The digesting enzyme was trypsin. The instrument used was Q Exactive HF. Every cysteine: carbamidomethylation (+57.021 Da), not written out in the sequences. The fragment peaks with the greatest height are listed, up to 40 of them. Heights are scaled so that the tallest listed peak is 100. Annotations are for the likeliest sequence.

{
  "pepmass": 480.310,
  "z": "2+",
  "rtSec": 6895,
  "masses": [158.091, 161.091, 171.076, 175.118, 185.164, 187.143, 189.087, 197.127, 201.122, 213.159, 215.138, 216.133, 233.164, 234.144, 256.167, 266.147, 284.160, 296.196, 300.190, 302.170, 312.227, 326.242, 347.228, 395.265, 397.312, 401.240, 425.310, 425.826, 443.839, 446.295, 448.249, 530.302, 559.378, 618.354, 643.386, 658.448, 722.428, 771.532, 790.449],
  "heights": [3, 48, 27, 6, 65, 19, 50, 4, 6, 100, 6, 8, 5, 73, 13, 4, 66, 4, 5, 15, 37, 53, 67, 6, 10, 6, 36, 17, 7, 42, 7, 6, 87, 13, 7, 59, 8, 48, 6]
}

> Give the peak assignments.
234.14: y2 +SK; 347.23: y3 +I; 446.30: y4 +V; 559.38: y5 +I; 658.45: y6 +V; 771.53: y7 +L; 189.09: b2 +ST; 302.17: b3 +L; 401.24: b4 +V; 216.13: y2-H2O; 215.14: y4-NH3^2; 171.08: b2-H2O; 284.16: b3-H2O; 161.09: a2; 185.16: internal LV-CO; 201.12: internal IS; 213.16: internal LV; 300.19: internal VIS; 312.23: internal VIV; 326.24: internal LVI; 425.31: internal LVIV

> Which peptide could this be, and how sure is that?
#1 STLVIVISK	0.85
#2 STLVLVISK	0.15
The sequence fits with Ile and with Leu.